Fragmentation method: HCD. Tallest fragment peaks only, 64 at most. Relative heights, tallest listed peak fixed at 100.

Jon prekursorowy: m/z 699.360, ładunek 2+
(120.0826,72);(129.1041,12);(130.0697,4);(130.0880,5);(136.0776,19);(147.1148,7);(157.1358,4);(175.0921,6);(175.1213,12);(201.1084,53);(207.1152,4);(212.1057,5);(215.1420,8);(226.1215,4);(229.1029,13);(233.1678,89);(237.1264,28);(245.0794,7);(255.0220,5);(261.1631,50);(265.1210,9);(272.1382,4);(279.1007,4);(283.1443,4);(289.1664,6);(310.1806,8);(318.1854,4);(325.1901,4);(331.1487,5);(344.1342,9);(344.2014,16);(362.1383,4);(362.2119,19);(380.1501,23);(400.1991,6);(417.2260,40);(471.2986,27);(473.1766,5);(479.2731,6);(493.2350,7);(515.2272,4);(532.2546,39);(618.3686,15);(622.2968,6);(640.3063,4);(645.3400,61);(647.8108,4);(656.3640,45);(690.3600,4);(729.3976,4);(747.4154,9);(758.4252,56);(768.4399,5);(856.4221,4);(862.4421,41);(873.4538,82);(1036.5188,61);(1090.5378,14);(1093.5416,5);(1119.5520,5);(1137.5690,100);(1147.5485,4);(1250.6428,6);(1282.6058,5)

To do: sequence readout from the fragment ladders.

The precursor sits at m/z 699.360 with charge 2+, so the neutral mass is 1396.705 Da.

y ladder, read from the C-terminal end, beginning with water plus a proton (19.018):
y1 175.1213: +156.1035 = R
y2 289.1664: +114.0451 = N
y3 417.2260: +128.0596 = Q
y4 532.2546: +115.0286 = D
y5 645.3400: +113.0854 = L/I
y6 758.4252: +113.0852 = L/I
y7 873.4538: +115.0286 = D
y8 1036.5188: +163.0650 = Y
y9 1137.5690: +101.0502 = T
y10 1250.6428: +113.0738 = L/I
From the last y ion to the whole peptide (MH+): 147.07 = F

b series, read from the N-terminus, starting from a proton (1.007):
b2 261.1631: +260.1558 = a gap consistent with F + L/I
b3 362.2119: +101.0488 = T
b5 640.3063: +278.0944 = a gap consistent with D + Y, or F + M, or M + M(+15.99)

Sequence matched: FLTYDILDQNR (theoretical mass 1396.699 Da). The masses do not tell L from I, so that choice is not read from the ladders.

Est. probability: 99%
Annotation:
y1+ 175.1213
y2+ 289.1664
y3+ 417.2260
y4+ 532.2546
y5+ 645.3400
y6+ 758.4252
y7+ 873.4538
y8+ 1036.5188
y9+ 1137.5690
y10+ 1250.6428
b2+ 261.1631
b3+ 362.2119
b5+ 640.3063
y2-NH3+ 272.1382
y3-NH3+ 400.1991
y4-NH3+ 515.2272
y7-NH3+ 856.4221
y9-H2O+ 1119.5520
b3-H2O+ 344.2014
b5-H2O+ 622.2968
a2+ 233.1678
parent-H2O++ 690.3600
int. LT 215.1420
int. TY-CO 237.1264
int. TY 265.1210
int. YD 279.1007
int. TYD-H2O 362.1383
int. TYD 380.1501
int. LTYD 493.2350
Imm-F 120.0826
Imm-Y 136.0776